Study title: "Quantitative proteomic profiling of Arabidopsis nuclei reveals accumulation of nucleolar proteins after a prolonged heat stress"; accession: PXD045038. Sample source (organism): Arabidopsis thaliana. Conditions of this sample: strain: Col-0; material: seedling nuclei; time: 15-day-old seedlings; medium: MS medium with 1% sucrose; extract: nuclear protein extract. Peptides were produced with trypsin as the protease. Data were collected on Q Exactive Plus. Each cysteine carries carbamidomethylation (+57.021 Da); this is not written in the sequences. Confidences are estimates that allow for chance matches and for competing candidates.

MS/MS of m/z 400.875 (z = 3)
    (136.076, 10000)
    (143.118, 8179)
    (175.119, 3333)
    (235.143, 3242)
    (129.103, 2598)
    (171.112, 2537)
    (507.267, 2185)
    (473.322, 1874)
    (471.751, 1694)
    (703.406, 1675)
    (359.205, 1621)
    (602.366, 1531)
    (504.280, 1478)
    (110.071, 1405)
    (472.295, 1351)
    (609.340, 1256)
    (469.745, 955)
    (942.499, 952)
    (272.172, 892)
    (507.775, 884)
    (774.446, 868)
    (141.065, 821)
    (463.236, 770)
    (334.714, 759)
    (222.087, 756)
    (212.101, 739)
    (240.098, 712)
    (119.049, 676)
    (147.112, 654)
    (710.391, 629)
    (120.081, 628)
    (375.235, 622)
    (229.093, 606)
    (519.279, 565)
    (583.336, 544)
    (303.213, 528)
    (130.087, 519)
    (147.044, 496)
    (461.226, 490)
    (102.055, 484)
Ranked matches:
1. YVNNTHLSPR [almost certain, 99%]
Modified residues: none
Calculated monoisotopic mass: 1199.6047 Da
Share of listed intensity explained: 37%
Backbone bonds with an ion: 6 of 9
Measured neutral mass: 1199.603 Da
What each peak is:
    (136.076, 10000) [imm Y]
    (143.118, 8179) [n/a]
    (175.119, 3333) [y1]
    (235.143, 3242) [a2]
    (129.103, 2598) [n/a]
    (171.112, 2537) [n/a]
    (507.267, 2185) [n/a]
    (473.322, 1874) [n/a]
    (471.751, 1694) [n/a]
    (703.406, 1675) [n/a]
    (359.205, 1621) [y3]
    (602.366, 1531) [n/a]
    (504.280, 1478) [n/a]
    (110.071, 1405) [imm H]
    (472.295, 1351) [n/a]
    (609.340, 1256) [n/a]
    (469.745, 955) [y8++]
    (942.499, 952) [n/a]
    (272.172, 892) [y2]
    (507.775, 884) [n/a]
    (774.446, 868) [n/a]
    (141.065, 821) [n/a]
    (463.236, 770) [n/a]
    (334.714, 759) [n/a]
    (222.087, 756) [n/a]
    (212.101, 739) [n/a]
    (240.098, 712) [n/a]
    (119.049, 676) [n/a]
    (147.112, 654) [n/a]
    (710.391, 629) [y6]
    (120.081, 628) [n/a]
    (375.235, 622) [n/a]
    (229.093, 606) [int. NN]
    (519.279, 565) [y9++]
    (583.336, 544) [n/a]
    (303.213, 528) [n/a]
    (130.087, 519) [n/a]
    (147.044, 496) [n/a]
    (461.226, 490) [n/a]
    (102.055, 484) [n/a]